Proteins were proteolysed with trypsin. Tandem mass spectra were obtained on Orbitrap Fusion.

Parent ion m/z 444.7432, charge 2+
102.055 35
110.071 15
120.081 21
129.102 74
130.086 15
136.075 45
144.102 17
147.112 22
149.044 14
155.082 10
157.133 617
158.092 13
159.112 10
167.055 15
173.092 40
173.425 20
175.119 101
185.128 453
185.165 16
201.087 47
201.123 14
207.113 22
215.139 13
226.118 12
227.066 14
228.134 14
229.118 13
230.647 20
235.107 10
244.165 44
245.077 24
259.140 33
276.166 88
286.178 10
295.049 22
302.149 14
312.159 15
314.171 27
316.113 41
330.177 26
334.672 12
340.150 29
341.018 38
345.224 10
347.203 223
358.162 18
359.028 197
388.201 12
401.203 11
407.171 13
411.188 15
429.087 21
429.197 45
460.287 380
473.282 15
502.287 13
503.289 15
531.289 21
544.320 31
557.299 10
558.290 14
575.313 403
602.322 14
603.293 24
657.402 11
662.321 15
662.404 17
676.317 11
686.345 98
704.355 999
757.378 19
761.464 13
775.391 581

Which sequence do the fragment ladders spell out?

Precursor m/z 444.7432 at 2+ works out to 887.472 Da neutral mass.

y series, C-terminal end first, starting from the mass of water plus a proton (19.018):
y1 175.119: +156.101 = R
y2 276.166: +101.047 = T
y3 347.203: +71.037 = A
y4 460.287: +113.084 = L/I
y5 575.313: +115.026 = D
y6 704.355: +129.042 = E
y7 775.391: +71.036 = A
What remains between the final y ion and the whole peptide (MH+)? 113.09 = L/I

b series from the N-terminal end, starting value H+ (1.007):
b2 185.128: +184.121 = possibly A + L/I
b3 314.171: +129.043 = E
b4 429.197: +115.026 = D

Match: LAEDLATR, calculated mass 887.471 Da. The ladders do not distinguish L from I.

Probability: 0.99
Identified fragments:
ion	m/z
y(1)+	175.119
y(2)+	276.166
y(3)+	347.203
y(4)+	460.287
y(4)++	230.647
y(5)+	575.313
y(6)+	704.355
y(7)+	775.391
y(7)++	388.201
b(2)+	185.128
b(3)+	314.171
b(4)+	429.197
y(1)-NH3+	158.092
y(2)-NH3+	259.140
y(3)-NH3+	330.177
y(5)-H2O+	557.299
y(5)-NH3+	558.290
y(6)-H2O+	686.345
y(7)-H2O+	757.378
b(4)-H2O+	411.188
a(2)+	157.133
a(3)+	286.178
a(4)+	401.203
int AT-H2O	155.082
int AT	173.092
int AE	201.087
int DL-CO	201.123
int ED-H2O	227.066
int DL	229.118
int ED	245.077
int AED	316.113
int EDL-H2O	340.150
int EDL	358.162
E immonium	102.055